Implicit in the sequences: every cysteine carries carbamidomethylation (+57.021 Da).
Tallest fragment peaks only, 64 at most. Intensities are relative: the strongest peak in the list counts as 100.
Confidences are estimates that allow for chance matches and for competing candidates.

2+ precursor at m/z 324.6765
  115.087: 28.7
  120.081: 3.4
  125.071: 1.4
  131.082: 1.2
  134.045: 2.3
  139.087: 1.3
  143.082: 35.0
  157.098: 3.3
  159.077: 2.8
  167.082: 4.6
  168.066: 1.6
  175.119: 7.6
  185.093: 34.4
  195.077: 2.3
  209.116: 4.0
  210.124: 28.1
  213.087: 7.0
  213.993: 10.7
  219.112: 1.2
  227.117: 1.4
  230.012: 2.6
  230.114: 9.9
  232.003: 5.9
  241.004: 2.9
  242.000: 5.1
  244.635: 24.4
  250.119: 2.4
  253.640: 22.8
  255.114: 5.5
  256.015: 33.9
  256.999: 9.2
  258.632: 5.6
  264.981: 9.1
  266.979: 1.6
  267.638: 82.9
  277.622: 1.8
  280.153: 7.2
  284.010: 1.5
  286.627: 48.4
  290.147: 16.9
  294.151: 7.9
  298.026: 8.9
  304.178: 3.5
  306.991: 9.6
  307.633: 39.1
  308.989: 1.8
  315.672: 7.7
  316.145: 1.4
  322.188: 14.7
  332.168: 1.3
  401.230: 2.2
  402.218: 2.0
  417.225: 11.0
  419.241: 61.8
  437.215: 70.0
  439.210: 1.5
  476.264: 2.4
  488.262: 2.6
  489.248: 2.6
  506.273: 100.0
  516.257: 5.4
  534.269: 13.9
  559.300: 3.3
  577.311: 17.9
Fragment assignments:
y_1 175.12
y_2 322.19
y_3 419.24
y_4 506.27
y_4++ 253.64
y_5 577.31
b_2 143.08
b_3 230.11
y_2-H2O 304.18
y_3-H2O 401.23
y_3-NH3 402.22
y_4-H2O 488.26
y_4-NH3 489.25
y_4-H2O++ 244.64
y_5-H2O 559.30
y_5-H2O++ 280.15
b_2-H2O 125.07
a_2 115.09
precursor-H2O++ 315.67
int. AS-CO 131.08
int. SP-CO 157.10
int. AS 159.08
int. SP-H2O 167.08
int. SP 185.09
Imm-F 120.08
Best hit: AASPFR
Estimated confidence: 99%
Alternative assignments: nothing close
Modifications: none | Mass error: -1.0 ppm | Source protein: BAG family molecular chaperone regulator 3 (BAG3, O95817) | Location: 262-267 | Neutral mass: 647.338 Da | Stretches of unproven order: none

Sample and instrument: Material from Homo sapiens was analysed. Enzyme used for proteolysis: trypsin. The experiment used HCD for fragmentation.